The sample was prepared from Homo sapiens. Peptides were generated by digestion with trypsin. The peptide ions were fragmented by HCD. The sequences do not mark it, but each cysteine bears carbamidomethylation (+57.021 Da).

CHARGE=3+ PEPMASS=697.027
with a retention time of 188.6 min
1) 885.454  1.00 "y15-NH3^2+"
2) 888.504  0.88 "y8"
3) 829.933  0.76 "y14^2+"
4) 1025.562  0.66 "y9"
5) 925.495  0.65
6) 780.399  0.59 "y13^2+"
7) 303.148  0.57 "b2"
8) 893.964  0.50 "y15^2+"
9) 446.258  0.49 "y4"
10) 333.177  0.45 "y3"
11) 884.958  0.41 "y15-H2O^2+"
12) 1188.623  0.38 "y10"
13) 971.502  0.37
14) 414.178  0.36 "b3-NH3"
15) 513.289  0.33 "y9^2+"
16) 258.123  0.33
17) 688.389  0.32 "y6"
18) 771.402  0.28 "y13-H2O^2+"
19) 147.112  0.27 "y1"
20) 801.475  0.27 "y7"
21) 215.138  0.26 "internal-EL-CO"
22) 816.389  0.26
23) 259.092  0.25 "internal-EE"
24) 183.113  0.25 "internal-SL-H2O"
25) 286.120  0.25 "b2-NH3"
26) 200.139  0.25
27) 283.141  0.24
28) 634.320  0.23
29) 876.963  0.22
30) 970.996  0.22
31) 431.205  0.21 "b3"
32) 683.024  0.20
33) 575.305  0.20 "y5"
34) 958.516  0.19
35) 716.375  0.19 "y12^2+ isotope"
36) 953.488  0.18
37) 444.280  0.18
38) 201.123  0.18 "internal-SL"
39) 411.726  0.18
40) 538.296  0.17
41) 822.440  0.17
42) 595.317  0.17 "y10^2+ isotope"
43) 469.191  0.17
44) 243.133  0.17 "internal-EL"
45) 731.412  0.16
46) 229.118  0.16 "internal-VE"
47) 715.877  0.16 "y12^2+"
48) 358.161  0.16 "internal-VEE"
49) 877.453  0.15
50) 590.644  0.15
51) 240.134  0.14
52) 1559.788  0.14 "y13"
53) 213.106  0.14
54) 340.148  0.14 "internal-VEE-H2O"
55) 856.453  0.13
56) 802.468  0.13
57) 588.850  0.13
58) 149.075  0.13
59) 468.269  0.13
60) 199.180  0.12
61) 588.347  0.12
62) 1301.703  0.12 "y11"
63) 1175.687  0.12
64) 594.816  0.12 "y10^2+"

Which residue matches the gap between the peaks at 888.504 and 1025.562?
The gap comes to 137.058. The residue that fits is histidine (H), residue mass 137.059.

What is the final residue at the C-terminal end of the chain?
Lysine (K).

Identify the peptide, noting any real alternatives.
[Carbamyl]-MKQVEELYHSLLELGEK
ID confidence: fairly high